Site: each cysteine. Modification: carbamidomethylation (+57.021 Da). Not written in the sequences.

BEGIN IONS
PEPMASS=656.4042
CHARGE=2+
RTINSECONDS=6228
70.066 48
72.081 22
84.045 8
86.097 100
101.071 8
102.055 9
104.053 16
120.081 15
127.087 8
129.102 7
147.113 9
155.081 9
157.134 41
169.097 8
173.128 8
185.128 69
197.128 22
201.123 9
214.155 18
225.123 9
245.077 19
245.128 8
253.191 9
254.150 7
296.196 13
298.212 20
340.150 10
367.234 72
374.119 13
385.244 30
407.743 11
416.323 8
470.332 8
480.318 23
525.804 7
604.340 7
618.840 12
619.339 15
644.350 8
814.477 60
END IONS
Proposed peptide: AILSLPLGSTALR (good, 90%)
Mods: none
Formula: C59H106N16O17
Protein match: Phosphoribosylaminoimidazole carboxylase (ADE2, P0C017)
Organism: Cryptococcus neoformans
Observed mass: 1310.794 Da
Order taken from the database: A1-I2, P6-L7, G8-R13
Annotation:
70.066  immonium P
86.097  immonium L/I
157.134  a2
173.128  internal LS-CO
185.128  b2
201.123  internal LS
298.212  b3
367.234  b4-H2O
385.244  b4
407.743  y8++
480.318  b5-H2O
604.340  y6
814.477  y8

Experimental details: Species of origin: Cryptococcus neoformans VNI. Experimental condition: strain: clinical isolate 2807 (VNI); material: cytoplasmic protein extract of yeast cells; medium: minimal medium. Digestion enzyme: trypsin. Which instrument? Q Exactive HF.